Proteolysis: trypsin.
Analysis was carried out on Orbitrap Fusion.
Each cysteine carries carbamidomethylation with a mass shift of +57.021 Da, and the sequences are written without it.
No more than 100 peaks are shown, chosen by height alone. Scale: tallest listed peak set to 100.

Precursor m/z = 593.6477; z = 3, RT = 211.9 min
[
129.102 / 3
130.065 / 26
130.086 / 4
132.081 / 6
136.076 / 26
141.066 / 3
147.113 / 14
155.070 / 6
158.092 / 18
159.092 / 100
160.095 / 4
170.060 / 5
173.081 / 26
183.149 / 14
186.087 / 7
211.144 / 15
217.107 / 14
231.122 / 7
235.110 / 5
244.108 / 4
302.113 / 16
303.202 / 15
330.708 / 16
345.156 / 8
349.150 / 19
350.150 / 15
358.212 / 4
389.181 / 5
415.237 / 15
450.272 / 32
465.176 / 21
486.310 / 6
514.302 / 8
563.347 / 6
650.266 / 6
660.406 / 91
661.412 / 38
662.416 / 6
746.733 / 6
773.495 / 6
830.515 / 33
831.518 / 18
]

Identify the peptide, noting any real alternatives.
NAYWDLWGLPLFGVK
Chance of being right: 99%

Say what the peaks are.
129.102,y1-H2O
130.086,y1-NH3
136.076,imm(Y)
147.113,y1
158.092,a2
159.092,imm(W)
160.095,imm(W) isotope
183.149,internal LP-CO
186.087,b2
211.144,internal LP
235.110,internal AY
244.108,internal WG
302.113,internal WD
303.202,y3
330.708,y6 2+
349.150,b3
350.150,internal YW
358.212,internal PLF
415.237,internal PLFG
450.272,y4
465.176,internal YWD
514.302,internal PLFGV
660.406,y6
661.412,y6 isotope
662.416,y6 2nd isotope
773.495,y7
830.515,y8
831.518,y8 isotope